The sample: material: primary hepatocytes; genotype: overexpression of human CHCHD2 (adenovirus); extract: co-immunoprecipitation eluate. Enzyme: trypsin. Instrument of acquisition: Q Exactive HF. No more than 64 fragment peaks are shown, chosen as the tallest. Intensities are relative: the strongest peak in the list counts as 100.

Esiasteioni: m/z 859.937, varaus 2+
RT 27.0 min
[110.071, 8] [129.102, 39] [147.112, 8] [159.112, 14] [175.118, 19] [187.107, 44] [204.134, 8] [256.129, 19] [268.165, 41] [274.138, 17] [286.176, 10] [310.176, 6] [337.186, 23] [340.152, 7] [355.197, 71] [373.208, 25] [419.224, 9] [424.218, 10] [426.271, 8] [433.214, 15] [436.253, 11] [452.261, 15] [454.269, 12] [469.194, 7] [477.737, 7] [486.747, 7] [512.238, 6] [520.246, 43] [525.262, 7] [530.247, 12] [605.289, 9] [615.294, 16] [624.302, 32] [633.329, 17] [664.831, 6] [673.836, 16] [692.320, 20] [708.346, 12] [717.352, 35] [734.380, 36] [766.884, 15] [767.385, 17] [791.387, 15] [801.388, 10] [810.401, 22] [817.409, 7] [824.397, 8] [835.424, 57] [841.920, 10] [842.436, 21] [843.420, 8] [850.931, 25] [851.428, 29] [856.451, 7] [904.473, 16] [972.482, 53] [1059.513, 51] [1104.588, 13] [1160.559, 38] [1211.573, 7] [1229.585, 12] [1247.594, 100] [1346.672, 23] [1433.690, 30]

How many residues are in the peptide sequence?
The peptide is 17 residues long.

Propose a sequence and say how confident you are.
- DEKNQSIIVSGESGAGK (90%)

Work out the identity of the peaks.
y1-H2O = 129.102, y1 = 147.112, y2-NH3 = 187.107, y2 = 204.134, y5 = 419.224, y7 = 605.289, y8 = 692.320, y9 = 791.387, p-H2O(2+) = 850.931, p-H2O(2+)+i = 851.428, y10 = 904.473, y12 = 1104.588